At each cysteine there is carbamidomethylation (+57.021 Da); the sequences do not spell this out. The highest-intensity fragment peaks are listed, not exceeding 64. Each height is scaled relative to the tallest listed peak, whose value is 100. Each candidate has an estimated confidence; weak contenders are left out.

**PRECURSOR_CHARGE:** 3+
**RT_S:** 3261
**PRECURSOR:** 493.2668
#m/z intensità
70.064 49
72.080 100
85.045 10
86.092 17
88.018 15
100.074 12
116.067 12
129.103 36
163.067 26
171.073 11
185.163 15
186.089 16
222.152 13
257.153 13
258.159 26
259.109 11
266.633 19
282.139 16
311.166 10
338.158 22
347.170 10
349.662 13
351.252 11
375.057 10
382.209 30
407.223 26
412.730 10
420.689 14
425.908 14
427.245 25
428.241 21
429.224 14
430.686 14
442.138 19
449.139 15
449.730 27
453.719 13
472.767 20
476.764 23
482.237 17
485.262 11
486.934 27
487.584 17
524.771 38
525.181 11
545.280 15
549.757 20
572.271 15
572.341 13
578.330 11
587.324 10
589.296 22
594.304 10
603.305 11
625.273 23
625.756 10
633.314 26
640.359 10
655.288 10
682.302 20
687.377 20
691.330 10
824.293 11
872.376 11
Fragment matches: 70.064 = imm. P | 72.080 = imm. V | 259.109 = b2 | 412.730 = y7^2 | 453.719 = b8^2 | 476.764 = y8^2 | 482.237 = b9^2 | 487.584 = p-17^3 | 572.341 = y5 | 594.304 = b11-17^2 | 687.377 = y6
Peptide call: [Gln->pyro-Glu]-QFGPIKHDGIQVR
Probability: 98%
Mods: cyclisation to pyroglutamate on the N-terminus | Chemical formula: C67H104N20O18 | Theoretical neutral mass: 1476.7837 Da | Measured neutral mass: 1476.779 Da

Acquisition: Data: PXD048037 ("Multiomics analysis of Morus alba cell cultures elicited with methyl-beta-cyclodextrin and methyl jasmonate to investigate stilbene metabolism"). This one is from Morus alba. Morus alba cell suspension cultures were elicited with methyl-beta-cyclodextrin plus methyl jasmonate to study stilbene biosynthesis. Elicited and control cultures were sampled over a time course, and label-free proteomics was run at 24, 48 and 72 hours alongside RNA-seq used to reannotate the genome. The sample: material: suspension culture cells; extract: total protein, phenol extraction, tryptic digest. For digestion, trypsin was used. Peptides were fragmented with CID and the spectra were recorded on 6550 iFunnel Q-TOF LC/MS.